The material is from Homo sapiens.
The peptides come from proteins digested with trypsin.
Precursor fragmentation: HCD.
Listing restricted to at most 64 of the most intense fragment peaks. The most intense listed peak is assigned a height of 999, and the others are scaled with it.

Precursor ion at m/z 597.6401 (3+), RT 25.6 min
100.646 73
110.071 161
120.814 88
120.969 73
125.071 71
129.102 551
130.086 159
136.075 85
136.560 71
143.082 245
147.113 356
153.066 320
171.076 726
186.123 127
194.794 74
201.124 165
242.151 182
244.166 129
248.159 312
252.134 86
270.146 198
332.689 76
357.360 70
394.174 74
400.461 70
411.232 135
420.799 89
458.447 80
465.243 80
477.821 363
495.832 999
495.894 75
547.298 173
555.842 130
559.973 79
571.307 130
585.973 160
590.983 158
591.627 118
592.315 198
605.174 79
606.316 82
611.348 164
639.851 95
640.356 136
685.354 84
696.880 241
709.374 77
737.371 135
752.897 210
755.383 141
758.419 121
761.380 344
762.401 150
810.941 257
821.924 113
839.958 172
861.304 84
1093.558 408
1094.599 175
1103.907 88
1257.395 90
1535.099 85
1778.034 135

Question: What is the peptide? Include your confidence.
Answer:
#1 (ac)-AGVENGKPTHFTVYTK, 99%

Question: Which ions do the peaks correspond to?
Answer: Imm-H = 110.071, y1-H2O = 129.102, y1-NH3 = 130.086, Imm-Y = 136.075, a2 = 143.082, y1 = 147.113, b2-H2O = 153.066, b2 = 171.076, a3 = 242.151, y2 = 248.159, b3-H2O = 252.134, b3 = 270.146, parent-H2O³⁺ = 591.627, y5 = 611.348, y11²⁺ = 639.851, y11²⁺+i = 640.356, y12²⁺ = 696.880, y6 = 758.419, y13²⁺ = 761.380, y9 = 1093.558

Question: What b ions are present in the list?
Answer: b2 and b3.

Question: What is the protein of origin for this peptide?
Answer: Filamin-B (FLNB, O75369), residues 858 to 873.